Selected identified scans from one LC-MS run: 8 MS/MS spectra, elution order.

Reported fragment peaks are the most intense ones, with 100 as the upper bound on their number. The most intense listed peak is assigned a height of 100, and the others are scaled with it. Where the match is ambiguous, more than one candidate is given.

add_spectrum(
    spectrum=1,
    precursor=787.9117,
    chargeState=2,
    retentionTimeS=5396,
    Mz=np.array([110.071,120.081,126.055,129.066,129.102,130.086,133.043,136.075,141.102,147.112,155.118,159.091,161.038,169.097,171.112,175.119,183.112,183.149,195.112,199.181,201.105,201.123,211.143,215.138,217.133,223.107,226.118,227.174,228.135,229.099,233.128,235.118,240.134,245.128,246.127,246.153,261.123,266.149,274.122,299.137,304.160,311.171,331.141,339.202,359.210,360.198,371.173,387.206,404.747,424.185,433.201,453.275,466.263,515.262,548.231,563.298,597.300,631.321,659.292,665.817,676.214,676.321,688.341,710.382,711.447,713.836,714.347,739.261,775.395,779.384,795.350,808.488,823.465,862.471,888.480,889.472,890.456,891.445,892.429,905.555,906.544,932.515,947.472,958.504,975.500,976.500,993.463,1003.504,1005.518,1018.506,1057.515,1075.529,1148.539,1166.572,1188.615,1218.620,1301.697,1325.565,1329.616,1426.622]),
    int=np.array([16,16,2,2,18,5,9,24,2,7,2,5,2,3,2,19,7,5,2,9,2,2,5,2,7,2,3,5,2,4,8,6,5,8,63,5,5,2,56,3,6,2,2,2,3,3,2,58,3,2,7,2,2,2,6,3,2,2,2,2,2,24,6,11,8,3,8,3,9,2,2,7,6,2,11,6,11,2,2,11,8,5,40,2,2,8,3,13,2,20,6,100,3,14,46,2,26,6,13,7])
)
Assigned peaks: 1075.53 = y11, 246.13 = a2, 387.21 = b3, 274.12 = b2, 1188.62 = y12, 947.47 = y9, 1301.70 = y13, 676.32 = y6, 1018.51 = y10, 175.12 = y1, 890.46 = y8, 199.18 = int(LL-CO), 133.04 = a1, 1057.52 = y11-H2O, 227.17 = int(LL), 246.15 = y2, 359.21 = a3, 215.14 = int(TL), 171.11 = int(LG), 129.07 = int(GA), 659.29 = y6-NH3, 331.14 = int(LGC[Carbamidomethyl])
ID: C[Carbamidomethyl]LLLGAGTLGC[Carbamidomethyl]NVAR
Match probability: 99%
PTMs: carbamidomethylation on C1 and carbamidomethylation on C11 | Formula: C65H115N21O20S2 | Precursor mass error: +1.3 ppm

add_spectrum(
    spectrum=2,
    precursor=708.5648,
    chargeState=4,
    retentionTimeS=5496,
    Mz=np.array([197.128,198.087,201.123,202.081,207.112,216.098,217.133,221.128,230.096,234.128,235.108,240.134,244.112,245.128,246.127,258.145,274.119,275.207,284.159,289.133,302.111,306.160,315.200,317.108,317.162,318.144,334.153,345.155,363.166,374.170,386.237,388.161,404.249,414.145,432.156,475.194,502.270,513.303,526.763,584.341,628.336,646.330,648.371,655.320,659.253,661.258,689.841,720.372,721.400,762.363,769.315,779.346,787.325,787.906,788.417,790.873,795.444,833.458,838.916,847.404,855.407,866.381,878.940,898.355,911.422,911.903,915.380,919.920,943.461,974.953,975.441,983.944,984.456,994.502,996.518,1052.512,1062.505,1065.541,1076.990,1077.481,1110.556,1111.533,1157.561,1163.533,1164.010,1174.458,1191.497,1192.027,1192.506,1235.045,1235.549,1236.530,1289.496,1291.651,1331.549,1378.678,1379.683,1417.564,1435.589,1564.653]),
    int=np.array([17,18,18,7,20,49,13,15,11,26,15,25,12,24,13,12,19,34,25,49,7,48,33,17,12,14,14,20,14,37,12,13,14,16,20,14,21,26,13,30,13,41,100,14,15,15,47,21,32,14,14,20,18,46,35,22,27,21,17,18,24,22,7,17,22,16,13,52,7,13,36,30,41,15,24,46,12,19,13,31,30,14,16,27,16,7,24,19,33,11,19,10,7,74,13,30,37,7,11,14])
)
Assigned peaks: 648.37 = y5, 919.92 = y14++, 216.10 = b2, 1052.51 = y8, 374.17 = int(PFE), 975.44 = y15-NH3++, 275.21 = y2, 983.94 = y15++, 795.44 = y6, 855.41 = y13++, 790.87 = y12++, 345.16 = b3-H2O, 1235.55 = y20++ isotope, 198.09 = b2-H2O, 317.11 = int(SGGD), 661.26 = b7-H2O, 404.25 = y3, 363.17 = b3, 974.95 = y15-H2O++, 526.76 = y8++, 1076.99 = y16++, 386.24 = y3-H2O, 1235.05 = y20++, 202.08 = int(SGG)
ID: NTFSGGDWQEEERDQPC[Carbamidomethyl]FPFEKK
Match probability: 99%
PTMs: carbamidomethylation on C17 | Formula: C124H175N33O42S | Precursor mass error: +0.3 ppm

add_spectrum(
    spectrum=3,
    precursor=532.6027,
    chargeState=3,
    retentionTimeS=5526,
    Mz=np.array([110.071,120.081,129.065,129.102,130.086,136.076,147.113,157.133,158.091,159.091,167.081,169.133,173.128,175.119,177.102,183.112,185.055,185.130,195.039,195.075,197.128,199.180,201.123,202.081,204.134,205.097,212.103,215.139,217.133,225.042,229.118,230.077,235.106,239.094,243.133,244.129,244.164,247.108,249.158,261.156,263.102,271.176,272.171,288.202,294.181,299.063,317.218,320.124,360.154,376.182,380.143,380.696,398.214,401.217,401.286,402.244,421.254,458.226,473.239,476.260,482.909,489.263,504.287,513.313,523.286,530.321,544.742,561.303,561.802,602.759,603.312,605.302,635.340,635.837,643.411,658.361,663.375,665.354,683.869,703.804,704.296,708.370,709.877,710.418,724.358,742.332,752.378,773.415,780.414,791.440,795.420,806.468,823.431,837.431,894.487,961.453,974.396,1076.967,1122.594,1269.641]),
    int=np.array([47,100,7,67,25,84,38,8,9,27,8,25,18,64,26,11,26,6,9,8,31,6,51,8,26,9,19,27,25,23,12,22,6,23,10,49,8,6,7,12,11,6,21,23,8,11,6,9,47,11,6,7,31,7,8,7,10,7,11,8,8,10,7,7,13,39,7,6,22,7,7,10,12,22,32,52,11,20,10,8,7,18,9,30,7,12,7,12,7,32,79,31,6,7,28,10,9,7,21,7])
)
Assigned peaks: 120.08 = Imm-F, 795.42 = y6, 175.12 = y1, 658.36 = y5, 360.15 = int(PFD), 110.07 = Imm-H, 398.21 = y6++, 894.49 = y7, 561.80 = y9++, 230.08 = b2, 1122.59 = y9, 635.34 = y10++, 473.24 = int(PFDL), 683.87 = y11++, 158.09 = y1-NH3, 202.08 = a2, 402.24 = y3, 504.29 = y8++
ID: DNPFDLVHQQVQR
Match probability: 99%
PTMs: none | Formula: C69H106N22O22 | Precursor mass error: +0.7 ppm | Protein match: MYCBP-associated protein (MEDL_59006, A0A8S3UXJ0) | Organism: Mytilus edulis

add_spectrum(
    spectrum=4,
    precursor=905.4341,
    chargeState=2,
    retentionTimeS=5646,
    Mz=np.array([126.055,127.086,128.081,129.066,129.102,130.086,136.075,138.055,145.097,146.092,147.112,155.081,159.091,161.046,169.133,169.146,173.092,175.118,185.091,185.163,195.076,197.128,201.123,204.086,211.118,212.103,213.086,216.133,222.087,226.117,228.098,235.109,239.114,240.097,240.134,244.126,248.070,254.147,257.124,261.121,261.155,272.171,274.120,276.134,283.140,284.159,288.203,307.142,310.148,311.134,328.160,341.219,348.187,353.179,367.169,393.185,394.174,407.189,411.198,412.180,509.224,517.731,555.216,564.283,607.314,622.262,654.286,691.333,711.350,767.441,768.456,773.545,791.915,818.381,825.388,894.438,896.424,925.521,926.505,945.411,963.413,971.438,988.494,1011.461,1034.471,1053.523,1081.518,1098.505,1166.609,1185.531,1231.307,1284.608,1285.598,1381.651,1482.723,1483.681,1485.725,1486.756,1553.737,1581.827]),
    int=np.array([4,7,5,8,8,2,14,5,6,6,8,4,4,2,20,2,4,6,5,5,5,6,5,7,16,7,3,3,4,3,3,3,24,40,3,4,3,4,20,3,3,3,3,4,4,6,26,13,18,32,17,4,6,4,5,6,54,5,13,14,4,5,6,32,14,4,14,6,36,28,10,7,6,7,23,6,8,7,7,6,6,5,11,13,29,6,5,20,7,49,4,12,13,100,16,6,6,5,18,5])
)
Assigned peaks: 1381.65 = y12, 394.17 = y3, 1185.53 = y10, 240.10 = b2-NH3, 711.35 = y6, 311.13 = b3-NH3, 564.28 = y5, 239.11 = b2-H2O, 825.39 = y7, 257.12 = b2, 1098.51 = y9, 169.13 = int(PV-CO), 1553.74 = y14, 310.15 = b3-H2O, 328.16 = b3, 1482.72 = y13, 607.31 = b6-H2O, 412.18 = b4-NH3, 307.14 = y2, 1011.46 = y8, 411.20 = b4-H2O, 1285.60 = b12-H2O, 1284.61 = y11, 129.10 = y1-H2O, 896.42 = parent-H2O++, 147.11 = y1, 145.10 = int(AT-CO), 197.13 = int(PV), 1485.73 = b14-H2O, 691.33 = y12++, 284.16 = int(PVS), 1081.52 = b10-H2O, 201.12 = int(IS), 173.09 = int(AT), 159.09 = Imm-W, 155.08 = int(AT-H2O), 274.12 = int(SW), 248.07 = int(SC[Carbamidomethyl]), 130.09 = y1-NH3
ID: QQATPVSSWNFGISC[Carbamidomethyl]K
Match probability: 99%
PTMs: carbamidomethylation on C15 | Formula: C79H120N22O25S | Precursor mass error: +1.1 ppm

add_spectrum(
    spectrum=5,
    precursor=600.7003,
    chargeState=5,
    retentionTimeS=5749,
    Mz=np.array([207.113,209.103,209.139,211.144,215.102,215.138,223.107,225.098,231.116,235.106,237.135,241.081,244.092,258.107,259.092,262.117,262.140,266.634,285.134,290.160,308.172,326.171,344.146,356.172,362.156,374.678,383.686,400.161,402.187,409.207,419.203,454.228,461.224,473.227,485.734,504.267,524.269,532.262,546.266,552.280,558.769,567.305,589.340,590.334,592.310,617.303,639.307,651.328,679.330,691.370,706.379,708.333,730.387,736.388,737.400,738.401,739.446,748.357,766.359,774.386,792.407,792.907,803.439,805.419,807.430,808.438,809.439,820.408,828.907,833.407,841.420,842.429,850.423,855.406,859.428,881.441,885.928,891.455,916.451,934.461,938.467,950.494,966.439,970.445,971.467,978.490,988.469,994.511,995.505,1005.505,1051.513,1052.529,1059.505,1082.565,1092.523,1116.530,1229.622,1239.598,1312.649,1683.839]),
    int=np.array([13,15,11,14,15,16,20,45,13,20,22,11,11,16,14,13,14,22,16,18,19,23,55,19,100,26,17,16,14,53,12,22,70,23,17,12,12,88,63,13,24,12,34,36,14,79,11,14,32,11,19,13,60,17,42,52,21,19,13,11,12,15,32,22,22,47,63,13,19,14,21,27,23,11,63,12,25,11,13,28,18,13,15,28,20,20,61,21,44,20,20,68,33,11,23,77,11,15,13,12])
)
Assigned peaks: 362.16 = b3, 532.26 = b5, 617.30 = y5, 1116.53 = y10, 461.22 = b4, 546.27 = y4, 859.43 = y7, 988.47 = y8, 730.39 = y6, 344.15 = b3-H2O, 409.21 = y3, 225.10 = b2, 1059.51 = y9, 679.33 = b6, 374.68 = b7-H2O++, 885.93 = b16++, 558.77 = y10++, 454.23 = int(PIEN), 237.14 = int(HV), 266.63 = b5++, 841.42 = y7-H2O, 235.11 = int(FS), 748.36 = b7-H2O, 828.91 = b15++, 308.17 = int(HVA), 356.17 = int(AHF), 383.69 = b7++, 485.73 = y8-H2O++, 285.13 = int(HF), 258.11 = int(GAE), 215.14 = int(LT), 400.16 = int(HFD), 209.10 = int(AH), 966.44 = b9, 211.14 = int(PI), 833.41 = y15-NH3++, 259.09 = int(EE), 262.14 = y2, 766.36 = b7, 207.11 = int(FS-CO), 231.12 = b4++, 504.27 = a5, 419.20 = b8++, 241.08 = int(EE-H2O), 209.14 = int(HV-CO), 244.09 = int(EN), 1229.62 = y11, 774.39 = y21+++
ID: SHHVAFSAELTHPIENLGAEEIAHFDK
Match probability: 99%
PTMs: none | Formula: C134H199N37O42 | Precursor mass error: +2.6 ppm

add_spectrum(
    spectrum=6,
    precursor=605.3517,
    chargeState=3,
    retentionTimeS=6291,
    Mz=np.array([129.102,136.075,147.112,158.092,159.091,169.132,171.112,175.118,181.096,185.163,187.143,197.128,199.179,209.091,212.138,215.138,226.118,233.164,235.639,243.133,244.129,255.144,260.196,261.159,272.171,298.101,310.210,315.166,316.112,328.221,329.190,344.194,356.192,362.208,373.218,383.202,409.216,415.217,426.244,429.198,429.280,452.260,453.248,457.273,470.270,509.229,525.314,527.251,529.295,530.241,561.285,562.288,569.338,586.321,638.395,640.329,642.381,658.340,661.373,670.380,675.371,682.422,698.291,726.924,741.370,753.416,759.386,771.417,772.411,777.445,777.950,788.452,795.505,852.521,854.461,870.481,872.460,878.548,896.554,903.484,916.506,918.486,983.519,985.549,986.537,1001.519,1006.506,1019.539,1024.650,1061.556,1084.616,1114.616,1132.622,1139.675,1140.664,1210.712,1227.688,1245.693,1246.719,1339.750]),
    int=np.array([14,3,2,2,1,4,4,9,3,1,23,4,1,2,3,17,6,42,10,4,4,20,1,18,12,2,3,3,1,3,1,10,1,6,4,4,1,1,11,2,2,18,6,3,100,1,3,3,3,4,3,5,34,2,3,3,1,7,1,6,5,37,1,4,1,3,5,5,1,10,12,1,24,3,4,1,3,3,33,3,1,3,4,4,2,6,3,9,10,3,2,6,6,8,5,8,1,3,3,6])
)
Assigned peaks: 470.27 = y4, 233.16 = a2, 682.42 = y6, 569.34 = y5, 896.55 = y8, 795.51 = y7, 187.14 = int(LT-CO), 255.14 = y2-NH3, 452.26 = y4-H2O, 261.16 = b2, 215.14 = int(LT), 272.17 = y2, 777.95 = y14++ isotope, 235.64 = y4++, 777.45 = y14++, 1024.65 = y9, 344.19 = b3-H2O, 1019.54 = b9, 175.12 = y1, 1139.68 = y10, 1210.71 = y11, 670.38 = y12++, 453.25 = y4-NH3, 1001.52 = b9-H2O, 1114.62 = b10-H2O, 362.21 = b3, 1339.75 = y12, 1132.62 = b10, 675.37 = b6, 197.13 = int(VP), 373.22 = y3, 244.13 = int(DK), 243.13 = int(LE), 169.13 = int(VP-CO), 726.92 = y13++, 310.21 = int(LVP), 328.22 = int(LTL), 878.55 = y8-H2O, 1245.69 = b11, 315.17 = int(ADK), 918.49 = b8, 586.32 = b5-H2O, 298.10 = int(EAD-H2O), 429.20 = int(LEAD), 158.09 = y1-NH3, 661.37 = y12-H2O++, 1227.69 = b11-H2O, 356.19 = y3-NH3, 316.11 = int(EAD), 415.22 = int(TLEA)
ID: FLTLEADKTLLVPTPR
Match probability: 99%
PTMs: none | Formula: C84H140N20O24 | Precursor mass error: -0.9 ppm | Protein match: Methenyltetrahydrofolate synthase domain-containing protein (MEDL_30568, A0A8S3SCC6) | Organism: Mytilus edulis

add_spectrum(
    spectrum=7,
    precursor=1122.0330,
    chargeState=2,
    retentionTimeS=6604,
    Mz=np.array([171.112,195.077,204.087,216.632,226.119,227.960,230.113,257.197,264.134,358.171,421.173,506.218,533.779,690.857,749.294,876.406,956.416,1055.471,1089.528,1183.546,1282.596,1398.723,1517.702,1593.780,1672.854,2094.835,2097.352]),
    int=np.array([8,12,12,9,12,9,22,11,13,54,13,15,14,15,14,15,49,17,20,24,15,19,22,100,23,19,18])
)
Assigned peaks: 1593.78 = y14, 358.17 = b3, 956.42 = y8, 1183.55 = y10, 230.11 = b2, 1055.47 = y9, 1282.60 = y11, 421.17 = int(QYE)
ID: TQQYEPLTVQVYNDIC[Carbamidomethyl]SGK
Match probability: 90%
PTMs: carbamidomethylation on C16 | Formula: C97H151N25O34S | Precursor mass error: -2.7 ppm | Protein match: Very long-chain fatty acid transport protein (MEDL_52076, A0A8S3U0H8) | Organism: Mytilus edulis

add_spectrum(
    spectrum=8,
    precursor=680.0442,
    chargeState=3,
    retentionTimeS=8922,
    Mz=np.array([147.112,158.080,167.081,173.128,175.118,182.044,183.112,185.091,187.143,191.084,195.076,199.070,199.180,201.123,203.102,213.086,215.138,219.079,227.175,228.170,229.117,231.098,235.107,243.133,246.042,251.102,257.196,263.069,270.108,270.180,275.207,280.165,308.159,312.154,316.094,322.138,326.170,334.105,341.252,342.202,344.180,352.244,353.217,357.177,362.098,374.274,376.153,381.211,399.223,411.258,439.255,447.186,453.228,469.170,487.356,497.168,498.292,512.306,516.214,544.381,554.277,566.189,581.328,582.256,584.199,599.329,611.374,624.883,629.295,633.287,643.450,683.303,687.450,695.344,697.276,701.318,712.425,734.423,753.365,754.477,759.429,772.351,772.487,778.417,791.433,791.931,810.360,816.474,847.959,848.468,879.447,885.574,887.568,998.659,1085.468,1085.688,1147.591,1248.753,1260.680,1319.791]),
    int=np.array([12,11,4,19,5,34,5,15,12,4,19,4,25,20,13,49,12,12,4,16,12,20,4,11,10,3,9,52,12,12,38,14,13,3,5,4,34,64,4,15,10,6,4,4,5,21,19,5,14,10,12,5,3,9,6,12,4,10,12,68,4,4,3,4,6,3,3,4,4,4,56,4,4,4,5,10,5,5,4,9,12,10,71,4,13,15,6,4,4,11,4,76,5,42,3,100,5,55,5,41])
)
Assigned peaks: 1085.69 = y10, 885.57 = y8, 772.49 = y7, 544.38 = y5, 334.11 = int(DM[Oxidation]A), 643.45 = y6, 1248.75 = y11, 263.07 = int(DM[Oxidation]), 213.09 = b2-H2O, 998.66 = y9, 1319.79 = y12, 275.21 = y2, 326.17 = b3-H2O, 199.18 = int(LI-CO), 374.27 = y3, 231.10 = b2, 201.12 = int(SL), 173.13 = int(SL-CO), 376.15 = int(IDM[Oxidation]), 228.17 = int(VK), 342.20 = int(LID), 791.93 = y14++ isotope, 399.22 = int(IEVG), 203.10 = a2, 791.43 = y14++, 270.18 = int(VGL), 187.14 = int(TL-CO), 759.43 = y14-CH4SO++, 147.11 = y1, 215.14 = int(TL), 439.26 = b4-H2O, 229.12 = int(ID), 219.08 = int(M[Oxidation]A), 497.17 = int(DM[Oxidation]AY), 243.13 = int(IE), 344.18 = b3, 772.35 = b7-H2O, 701.32 = b6-H2O, 469.17 = int(M[Oxidation]AYS), 754.48 = y7-H2O, 257.20 = y2-H2O, 487.36 = y4, 183.11 = int(SL-H2O), 447.19 = int(IDM[Oxidation]A), 554.28 = b5-H2O, 235.11 = int(AY), 624.88 = y11++, 227.18 = int(LI), 191.08 = int(M[Oxidation]A-CO), 322.14 = int(AYS), 341.25 = int(LVK), 251.10 = int(YS)
ID: ETLIDM[Oxidation]AYSLIEVGLVKK
Match probability: 99%
PTMs: oxidation on M6 | Formula: C92H156N20O29S | Precursor mass error: +2.0 ppm | Protein match: NAD-dependent epimerase/dehydratase domain-containing protein (MEDL_32712, A0A8S3SEA7) | Organism: Mytilus edulis

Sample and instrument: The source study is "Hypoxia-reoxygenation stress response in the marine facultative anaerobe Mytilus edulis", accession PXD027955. The sample was obtained from Mytilus edulis. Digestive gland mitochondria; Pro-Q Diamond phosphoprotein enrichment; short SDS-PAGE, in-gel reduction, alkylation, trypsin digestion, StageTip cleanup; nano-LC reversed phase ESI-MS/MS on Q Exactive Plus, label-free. Experimental condition: material: digestive gland mitochondria; extract: phosphoprotein enrichment; treatment: hypoxia-reoxygenation (10 min anoxia, 15 min reoxygenation). The protein sample was treated with trypsin for digestion.